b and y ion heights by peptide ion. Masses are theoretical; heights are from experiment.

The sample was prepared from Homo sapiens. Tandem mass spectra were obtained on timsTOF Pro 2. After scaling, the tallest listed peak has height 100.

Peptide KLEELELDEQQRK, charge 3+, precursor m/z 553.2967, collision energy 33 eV
242.186 40 [b2]
303.214 50 [y2]
344.690 53 [y5²⁺]
431.272 62 [y3]
500.271 25 [b4]
523.267 86 [y8²⁺]
559.331 66 [y4]
613.356 36 [b5]
644.331 56 [y10²⁺]
688.374 33 [y5]
708.852 70 [y11²⁺]
742.398 47 [b6]
756.389 36 [b12²⁺]
803.401 100 [y6]
916.485 47 [y7]
970.509 37 [b8]
1045.527 13 [y8]
1158.611 8 [y9]
1287.654 6 [y10]

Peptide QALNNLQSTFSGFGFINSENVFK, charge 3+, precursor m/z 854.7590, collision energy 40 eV
294.181 34 [y2]
393.250 25 [y3]
507.293 48 [y4]
541.273 34 [b5]
549.285 42 [y9²⁺]
636.335 37 [y5]
651.330 11 [y11²⁺]
654.357 11 [b6]
723.357 59 [y13²⁺]
723.367 30 [y6]
782.416 5 [b7]
837.410 100 [y7]
869.448 20 [b8]
950.494 29 [y8]
970.495 40 [b9]
1097.563 15 [y9]
1117.564 4 [b10]
1154.584 36 [y10]
1261.617 4 [b12]
1301.652 23 [y11]
1358.674 11 [y12]
1408.686 10 [b13]
1445.706 14 [y13]
1592.774 16 [y14]

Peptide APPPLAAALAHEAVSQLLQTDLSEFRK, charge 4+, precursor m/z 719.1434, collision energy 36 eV
547.324 85 [b6]
562.291 45 [y9²⁺]
618.833 80 [y10²⁺]
666.357 64 [y5]
675.375 97 [y11²⁺]
779.441 58 [y6]
867.973 71 [y15²⁺]
894.468 41 [y7]
932.494 100 [y16²⁺]
995.516 48 [y8]
1123.574 49 [y9]
1164.121 10 [y21²⁺]
1236.658 74 [y10]

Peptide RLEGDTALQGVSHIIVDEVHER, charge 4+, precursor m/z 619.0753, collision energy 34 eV
399.235 54 [b3]
441.220 78 [y3]
442.217 87 [y7²⁺]
456.257 45 [b4]
540.289 39 [y4]
555.301 67 [y9²⁺]
571.283 67 [b5]
623.831 92 [y10²⁺]
667.347 83 [y11²⁺]
669.331 87 [y5]
672.331 36 [b6]
682.849 57 [b13²⁺]
739.392 56 [b14²⁺]
743.368 89 [b7]
745.392 39 [y13²⁺]
784.358 19 [y6]
795.934 80 [b15²⁺]
809.421 64 [y14²⁺]
856.452 62 [b8]
865.963 61 [y15²⁺]
883.427 37 [y7]
984.511 21 [b9]
996.511 100 [y8]
1041.532 20 [b10]
1109.595 49 [y9]
1227.633 17 [b12]
1246.654 8 [y10]

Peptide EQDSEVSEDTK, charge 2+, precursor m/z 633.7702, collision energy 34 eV
373.135 65 [b3]
460.167 70 [b4]
492.230 85 [y4]
579.262 59 [y5]
589.210 58 [b5]
678.330 66 [y6]
807.373 65 [y7]
894.405 92 [y8]
1009.432 100 [y9]

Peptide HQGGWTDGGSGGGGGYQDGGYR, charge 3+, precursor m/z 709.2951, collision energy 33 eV
348.159 71 [y6²⁺]
380.168 27 [b4]
395.204 27 [y3]
429.691 55 [y7²⁺]
448.686 35 [b9²⁺]
452.225 69 [y4]
515.223 63 [y10²⁺]
566.247 31 [b5]
567.252 62 [y5]
577.734 47 [b13²⁺]
615.760 58 [y13²⁺]
634.756 68 [b15²⁺]
644.271 70 [y14²⁺]
667.295 48 [b6]
695.311 17 [y6]
782.322 12 [b7]
839.343 35 [b8]
858.374 50 [y7]
896.365 32 [b9]
915.396 28 [y8]
972.417 100 [y9]
983.397 12 [b10]
1029.438 30 [y10]
1040.418 25 [b11]
1086.460 39 [y11]
1097.439 25 [b12]
1143.481 20 [y12]
1211.482 17 [b14]
1230.513 17 [y13]

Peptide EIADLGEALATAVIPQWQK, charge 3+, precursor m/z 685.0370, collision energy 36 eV
275.171 20 [y2]
314.171 25 [b3]
343.685 14 [y5²⁺]
429.198 13 [b4]
461.251 18 [y3]
542.282 20 [b5]
571.322 14 [y10²⁺]
589.309 11 [y4]
599.304 9 [b6]
686.362 100 [y5]
728.346 23 [b7]
799.383 5 [b8]
799.446 30 [y6]
898.515 14 [y7]
912.467 18 [b9]
969.552 11 [y8]
983.504 16 [b10]
1070.599 19 [y9]
1141.636 5 [y10]